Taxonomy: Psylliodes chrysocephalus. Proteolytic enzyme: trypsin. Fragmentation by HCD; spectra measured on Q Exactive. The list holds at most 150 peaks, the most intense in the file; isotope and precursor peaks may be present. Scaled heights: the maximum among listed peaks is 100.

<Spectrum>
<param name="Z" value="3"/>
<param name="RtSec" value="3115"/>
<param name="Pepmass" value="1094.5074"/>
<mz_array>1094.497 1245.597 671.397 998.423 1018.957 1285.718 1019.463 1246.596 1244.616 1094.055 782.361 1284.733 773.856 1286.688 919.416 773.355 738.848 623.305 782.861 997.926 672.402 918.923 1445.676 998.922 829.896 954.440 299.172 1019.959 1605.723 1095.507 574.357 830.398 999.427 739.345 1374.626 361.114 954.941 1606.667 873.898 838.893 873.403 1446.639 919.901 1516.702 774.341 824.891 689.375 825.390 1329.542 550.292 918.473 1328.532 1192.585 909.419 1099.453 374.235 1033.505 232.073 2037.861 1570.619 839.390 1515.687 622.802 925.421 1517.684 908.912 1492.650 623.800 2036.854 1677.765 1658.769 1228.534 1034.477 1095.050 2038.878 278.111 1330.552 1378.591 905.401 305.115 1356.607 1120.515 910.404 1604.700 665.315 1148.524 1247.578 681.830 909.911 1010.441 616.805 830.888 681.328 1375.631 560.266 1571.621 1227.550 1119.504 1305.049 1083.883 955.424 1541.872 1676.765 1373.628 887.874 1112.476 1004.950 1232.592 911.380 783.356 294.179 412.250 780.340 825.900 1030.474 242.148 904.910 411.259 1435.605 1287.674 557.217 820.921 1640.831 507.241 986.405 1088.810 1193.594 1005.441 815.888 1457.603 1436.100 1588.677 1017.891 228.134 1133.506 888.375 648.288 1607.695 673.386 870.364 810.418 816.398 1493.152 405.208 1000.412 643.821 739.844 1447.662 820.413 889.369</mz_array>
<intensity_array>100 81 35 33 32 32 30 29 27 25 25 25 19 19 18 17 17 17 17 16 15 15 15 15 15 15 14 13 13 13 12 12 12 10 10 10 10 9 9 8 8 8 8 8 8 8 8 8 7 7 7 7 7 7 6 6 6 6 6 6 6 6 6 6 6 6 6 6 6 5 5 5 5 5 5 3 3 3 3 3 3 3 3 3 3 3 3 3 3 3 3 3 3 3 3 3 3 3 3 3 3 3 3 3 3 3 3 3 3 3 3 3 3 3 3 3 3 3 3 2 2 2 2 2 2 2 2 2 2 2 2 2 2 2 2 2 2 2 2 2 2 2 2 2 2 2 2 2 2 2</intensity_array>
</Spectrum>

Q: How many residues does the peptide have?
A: Number of residues: 29.

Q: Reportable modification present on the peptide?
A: Yes, specifically carbamidomethylation on C16 and deamidation on N24.

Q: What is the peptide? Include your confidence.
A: AVQLNFHDGHLEDSIC[Carbamidomethyl]AEPDDTQN[Deamidated]SLNIK [0.98]

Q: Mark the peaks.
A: 228.134 int. VQ, 232.073 int. C[Carbamidomethyl]A, 242.148 int. QL, 299.172 b3, 361.114 int. C[Carbamidomethyl]AE, 374.235 y3, 412.250 b4, 557.217 int. PDDTQ, 560.266 b10(2+), 574.357 y5, 616.805 b11(2+), 623.305 y11(2+), 681.328 b12(2+), 681.830 b12(2+) isotope, 689.375 y6, 738.848 b13(2+), 739.345 b13(2+) isotope, 739.844 b13(2+) 2nd isotope, 773.355 b14-18(2+), 773.856 b14-17(2+), 782.361 b14(2+), 782.861 b14(2+) isotope, 783.356 b14(2+) 2nd isotope, 810.418 b7, 829.896 b15-18(2+), 830.398 b15-18(2+) isotope, 838.893 b15(2+), 839.390 b15(2+) isotope, 918.473 y8, 918.923 b16(2+), 954.440 b17(2+), 954.941 b17(2+) isotope, 1010.441 b18-17(2+), 1018.957 b18(2+), 1019.463 b18(2+) isotope, 1019.959 b18(2+) 2nd isotope, 1033.505 y9, 1088.810 prec-17(3+), 1094.497 prec(3+), 1119.504 b10, 1120.515 b10 isotope, 1148.524 y10, 1227.550 y22-18(2+), 1232.592 b11, 1245.597 y11, 1246.596 y11 isotope, 1305.049 y23(2+), 1356.607 y12-18, 1374.626 y12, 1375.631 y12 isotope, 1378.591 y24(2+), 1435.605 y25(2+), 1436.100 y25(2+) isotope, 1445.676 y13, 1588.677 y14-17, 1605.723 y14, 1658.769 b15-18, 1676.765 b15, 1677.765 b15 isotope

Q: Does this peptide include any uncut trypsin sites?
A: Zero missed sites.

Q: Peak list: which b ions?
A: b3, b4, b7, b10, b11, b12, b13, b14, b15, b16, b17 and b18.